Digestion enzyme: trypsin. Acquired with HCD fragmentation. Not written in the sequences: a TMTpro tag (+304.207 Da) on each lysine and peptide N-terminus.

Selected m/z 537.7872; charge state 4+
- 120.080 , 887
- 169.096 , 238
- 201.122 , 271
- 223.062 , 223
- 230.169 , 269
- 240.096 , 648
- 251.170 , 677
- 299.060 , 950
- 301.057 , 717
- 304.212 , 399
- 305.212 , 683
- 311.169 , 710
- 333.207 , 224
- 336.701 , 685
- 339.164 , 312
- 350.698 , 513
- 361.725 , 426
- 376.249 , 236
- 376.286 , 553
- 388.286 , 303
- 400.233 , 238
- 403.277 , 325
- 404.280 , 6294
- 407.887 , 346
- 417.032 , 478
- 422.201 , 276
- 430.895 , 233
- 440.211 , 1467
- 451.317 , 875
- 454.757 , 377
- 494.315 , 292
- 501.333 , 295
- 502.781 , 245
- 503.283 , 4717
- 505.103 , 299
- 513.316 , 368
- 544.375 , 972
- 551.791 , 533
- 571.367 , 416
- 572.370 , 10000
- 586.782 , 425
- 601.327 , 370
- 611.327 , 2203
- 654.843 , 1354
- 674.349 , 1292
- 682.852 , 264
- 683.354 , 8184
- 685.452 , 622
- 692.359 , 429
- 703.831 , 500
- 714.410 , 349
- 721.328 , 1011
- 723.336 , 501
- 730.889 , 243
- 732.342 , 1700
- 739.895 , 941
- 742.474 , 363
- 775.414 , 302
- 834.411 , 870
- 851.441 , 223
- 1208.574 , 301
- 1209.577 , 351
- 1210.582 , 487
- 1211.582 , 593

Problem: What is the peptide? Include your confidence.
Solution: VPAIGSFS[Phospho]PGEDRK (near certain)

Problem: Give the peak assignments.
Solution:
ion	m/z
y1+	451.317
y2++	304.212
y3++	361.725
y5++	454.757
y6++	503.283
y7++	586.782
y9++	703.831
y10++	732.342
b1+	404.280
b2+	501.333
b3+	572.370
b4+	685.452
b5+	742.474
y8-H3PO4++	611.327
y9-H3PO4++	654.843
y10-H3PO4++	683.354
y10-H2O++	723.336
y11-H3PO4++	739.895
y12-H3PO4++	775.414
a1+	376.286
a3+	544.375
int(PA)	169.096
imm F	120.080
cleaved tag	305.212

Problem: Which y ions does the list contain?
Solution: y1, y2, y3, y5, y6, y7, y9 and y10.